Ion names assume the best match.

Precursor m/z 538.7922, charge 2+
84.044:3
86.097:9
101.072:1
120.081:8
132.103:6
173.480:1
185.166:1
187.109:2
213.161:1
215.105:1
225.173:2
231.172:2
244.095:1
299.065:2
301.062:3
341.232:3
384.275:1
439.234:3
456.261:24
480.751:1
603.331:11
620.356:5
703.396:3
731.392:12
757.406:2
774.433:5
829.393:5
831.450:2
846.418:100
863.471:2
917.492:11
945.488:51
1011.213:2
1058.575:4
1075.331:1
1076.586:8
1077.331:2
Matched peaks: 846.418 [b(7)], 945.488 [b(8)], 456.261 [b(4)], 731.392 [b(6)], 603.331 [b(5)], 917.492 [a(8)], 86.097 [immonium L/I], 120.081 [immonium F], 1076.586 [prec], 132.103 [y(1)], 829.393 [b(7)-NH3], 84.044 [immonium Q-NH3], 439.234 [b(4)-NH3], 341.232 [b(3)], 703.396 [a(6)], 187.109 [int(DV-CO)], 231.172 [y(2)], 244.095 [int(QD)], 101.072 [immonium Q], 213.161 [y(2)-H2O], 215.105 [int(DV)]
Suggested sequence: RIADFQDVL (prob. 0.99)
Calculated monoisotopic mass: 1075.5662 Da
Share of listed intensity explained: 88%
Bond coverage: 6 of 8
Precursor neutral mass: 1075.570 Da
Stretches of unproven order: R1-A3

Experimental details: The material is from Homo sapiens. Sample conditions: run type: fraction series; strain: SK-N-MC expressing HLA-A*02:01; material: cells; health: Ewing sarcoma; treatment: untreated; extract: HLA class I peptides (bb7.2 immunoprecipitation); fraction: 6. Measurement was carried out with no protease digestion. The measurements were made on Orbitrap Fusion.